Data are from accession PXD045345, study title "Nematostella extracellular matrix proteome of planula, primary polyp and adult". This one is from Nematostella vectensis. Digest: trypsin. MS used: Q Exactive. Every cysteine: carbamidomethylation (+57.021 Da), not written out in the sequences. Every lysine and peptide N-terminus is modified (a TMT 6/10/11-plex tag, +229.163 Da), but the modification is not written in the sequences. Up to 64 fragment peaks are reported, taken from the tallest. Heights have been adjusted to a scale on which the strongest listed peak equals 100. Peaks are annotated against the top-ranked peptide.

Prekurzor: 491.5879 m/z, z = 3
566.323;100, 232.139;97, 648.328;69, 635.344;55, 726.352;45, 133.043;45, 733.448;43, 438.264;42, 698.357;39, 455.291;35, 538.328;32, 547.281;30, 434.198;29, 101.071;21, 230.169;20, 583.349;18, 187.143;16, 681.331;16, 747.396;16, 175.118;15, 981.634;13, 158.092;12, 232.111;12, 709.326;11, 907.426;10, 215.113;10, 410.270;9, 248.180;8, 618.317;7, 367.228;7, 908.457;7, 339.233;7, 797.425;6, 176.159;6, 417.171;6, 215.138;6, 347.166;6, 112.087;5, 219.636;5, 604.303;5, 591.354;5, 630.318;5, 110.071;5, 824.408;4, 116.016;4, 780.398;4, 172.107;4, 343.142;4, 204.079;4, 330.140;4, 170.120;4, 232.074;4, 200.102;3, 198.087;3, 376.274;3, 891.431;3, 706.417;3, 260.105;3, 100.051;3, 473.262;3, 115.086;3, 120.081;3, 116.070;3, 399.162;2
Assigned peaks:
| m/z | ion |
|---|---|
| 175.118 | y1 +R |
| 232.139 | y2 +G |
| 347.166 | y3 +D |
| 434.198 | y4 +S |
| 547.281 | y5 +L |
| 648.328 | y6 +T |
| 747.396 | y7 +V |
| 907.426 | y8 +C |
| 367.228 | b1 +H |
| 438.264 | b2 +A |
| 219.636 | b2^2 |
| 566.323 | b3 +Q |
| 726.352 | b4 +C |
| 158.092 | y1-17 |
| 215.113 | y2-17 |
| 330.140 | y3-17 |
| 417.171 | y4-17 |
| 630.318 | y6-18 |
| 709.326 | b4-17 |
| 908.457 | b6-18 |
| 339.233 | a1 |
| 410.270 | a2 |
| 538.328 | a3 |
| 698.357 | a4 |
| 172.107 | internal AQ-28 |
| 187.143 | internal TL-28 |
| 200.102 | internal AQ |
| 215.138 | internal TL |
| 232.111 | internal CV-28 |
| 260.105 | internal CV |
| 101.071 | Q immonium |
| 110.071 | H immonium |
| 112.087 | R-17 immonium |
| 133.043 | C(cam) immonium |
| 230.169 | whole tag |
Best match: HAQCVTLSDGR [near certain]
Chemical formula: C57[13C]4H102N19[15N]O20S
Calculated mass: 1471.7405 Da
Cleavages seen: 10 of 10
Protein's organism: Nematostella vectensis
Observed mass: 1471.742 Da
Specificity: one end was not made by the enzyme